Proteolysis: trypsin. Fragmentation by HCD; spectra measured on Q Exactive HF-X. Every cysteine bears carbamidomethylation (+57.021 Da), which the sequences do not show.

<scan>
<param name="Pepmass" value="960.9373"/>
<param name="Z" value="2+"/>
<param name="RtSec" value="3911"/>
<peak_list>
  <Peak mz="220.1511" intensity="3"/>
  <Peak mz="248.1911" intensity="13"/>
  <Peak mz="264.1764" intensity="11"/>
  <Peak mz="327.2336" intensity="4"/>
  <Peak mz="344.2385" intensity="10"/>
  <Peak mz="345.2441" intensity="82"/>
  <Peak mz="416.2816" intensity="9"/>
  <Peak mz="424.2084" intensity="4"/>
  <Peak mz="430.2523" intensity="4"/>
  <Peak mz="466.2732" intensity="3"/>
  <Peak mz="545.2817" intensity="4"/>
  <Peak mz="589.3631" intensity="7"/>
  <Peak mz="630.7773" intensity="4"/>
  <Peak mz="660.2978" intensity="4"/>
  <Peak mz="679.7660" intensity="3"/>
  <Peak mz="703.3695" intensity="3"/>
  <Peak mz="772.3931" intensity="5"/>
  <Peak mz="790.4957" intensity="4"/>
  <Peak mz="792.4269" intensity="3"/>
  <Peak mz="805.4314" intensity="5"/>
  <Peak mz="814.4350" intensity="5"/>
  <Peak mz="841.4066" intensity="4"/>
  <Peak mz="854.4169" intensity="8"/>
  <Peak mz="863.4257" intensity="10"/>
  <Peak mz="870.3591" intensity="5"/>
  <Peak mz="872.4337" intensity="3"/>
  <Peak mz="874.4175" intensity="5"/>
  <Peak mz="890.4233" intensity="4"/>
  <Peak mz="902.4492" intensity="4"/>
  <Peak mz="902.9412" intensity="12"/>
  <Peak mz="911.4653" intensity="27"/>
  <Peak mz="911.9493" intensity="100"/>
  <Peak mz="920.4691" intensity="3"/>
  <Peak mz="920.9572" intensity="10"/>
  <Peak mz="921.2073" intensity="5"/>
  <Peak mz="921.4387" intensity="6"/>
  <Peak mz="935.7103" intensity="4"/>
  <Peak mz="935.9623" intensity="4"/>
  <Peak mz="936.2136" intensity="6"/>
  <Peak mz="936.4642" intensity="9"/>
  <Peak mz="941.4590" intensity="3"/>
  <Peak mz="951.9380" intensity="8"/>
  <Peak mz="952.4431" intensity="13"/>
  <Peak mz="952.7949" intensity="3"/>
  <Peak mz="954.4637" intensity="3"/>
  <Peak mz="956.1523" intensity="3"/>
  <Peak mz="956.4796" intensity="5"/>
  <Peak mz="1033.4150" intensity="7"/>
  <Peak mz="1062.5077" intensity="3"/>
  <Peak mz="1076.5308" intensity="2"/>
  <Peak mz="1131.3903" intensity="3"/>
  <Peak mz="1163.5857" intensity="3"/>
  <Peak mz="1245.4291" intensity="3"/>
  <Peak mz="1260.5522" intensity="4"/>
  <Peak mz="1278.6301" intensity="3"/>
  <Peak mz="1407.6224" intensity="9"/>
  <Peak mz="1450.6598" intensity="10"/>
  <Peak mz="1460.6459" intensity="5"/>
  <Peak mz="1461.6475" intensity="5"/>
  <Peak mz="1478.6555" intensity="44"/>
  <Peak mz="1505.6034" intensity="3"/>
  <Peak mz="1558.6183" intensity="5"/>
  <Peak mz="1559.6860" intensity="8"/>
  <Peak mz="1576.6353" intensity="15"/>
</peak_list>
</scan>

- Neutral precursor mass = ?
  Evaluating 2 × (m/z − 1.00728) gives 1919.860 Da.

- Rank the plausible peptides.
  R[Label:13C(6)]TPS[Phospho]DDEEDNLFAPPK[Label:2H(4)]
ID confidence: 0.95

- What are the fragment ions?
  248.1911  y2
345.2441  y3
416.2816  y4
1163.5857  y10
1278.6301  y11
264.1764  b2
1131.3903  b9
1245.4291  b10
679.7660  b11^2
1505.6034  b12
1576.6353  b13
327.2336  y3-H2O
1559.6860  y14-H3PO4
430.2523  b4-H3PO4
545.2817  b5-H3PO4
660.2978  b6-H3PO4
1033.4150  b9-H3PO4
1260.5522  b11-H3PO4
630.7773  b11-H3PO4^2
1407.6224  b12-H3PO4
1478.6555  b13-H3PO4
1558.6183  b13-H2O
911.9493  precursor-H3PO4^2
951.9380  precursor-H2O^2
952.4431  precursor-H2O^2+i

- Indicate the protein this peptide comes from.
  WASH complex subunit 2A (WASHC2A, Q641Q2), residues 330 to 345; it is shared, with other genes numbering 1.